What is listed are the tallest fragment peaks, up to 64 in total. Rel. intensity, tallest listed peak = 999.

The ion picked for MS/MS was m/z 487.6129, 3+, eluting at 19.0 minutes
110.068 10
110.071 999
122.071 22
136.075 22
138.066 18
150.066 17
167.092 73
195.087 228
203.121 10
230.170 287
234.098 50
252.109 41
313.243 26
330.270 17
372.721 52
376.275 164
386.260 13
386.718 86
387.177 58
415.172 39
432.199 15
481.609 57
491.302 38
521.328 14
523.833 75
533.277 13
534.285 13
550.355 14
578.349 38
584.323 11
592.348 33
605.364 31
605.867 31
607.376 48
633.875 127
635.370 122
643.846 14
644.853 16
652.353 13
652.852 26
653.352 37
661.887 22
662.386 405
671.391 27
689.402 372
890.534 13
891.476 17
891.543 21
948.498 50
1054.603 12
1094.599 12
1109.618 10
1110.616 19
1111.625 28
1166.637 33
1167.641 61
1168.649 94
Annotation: 376.275 -> y1; 491.302 -> y2; 592.348 -> y3; 689.402 -> y4; 523.833 -> y5++; 605.364 -> y6++; 633.875 -> y7++; 662.386 -> y8++; 195.087 -> b2; 252.109 -> b3; 415.172 -> b4; 386.718 -> b5++; 671.391 -> y4-H2O; 234.098 -> b3-H2O; 167.092 -> a2; 387.177 -> a4; 481.609 -> p-H2O+++; 521.328 -> YK(tmt) internal; 578.349 -> GYK(tmt) internal; 635.370 -> GGYK(tmt) internal; 110.071 -> imm. H; 136.075 -> imm. Y; 230.170 -> cleaved tag; 605.867 -> y6++ isotope
Sequences that fit:
#1 HGGYK(tmt)PTDK(tmt)	0.99
Modifications: a TMT 6/10/11-plex tag on K5 and a TMT 6/10/11-plex tag on K9; Theoretical neutral mass: 1459.8189 Da; Matched intensity: 81%; Bonds covered: 8 of 8; Source protein: Creatine kinase M-type (Ckm, P07310); Location: 97-105; Protein's organism: Mus musculus; Precursor neutral mass: 1459.817 Da; Residues the ladder does not order: none

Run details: The sample is from Mus musculus. The sample: strain: C57BL/6N; sex: male and female mixed in TMT set. Digestion enzyme: trypsin. Instrument used: Orbitrap Exploris 240. Fragmentation used: HCD.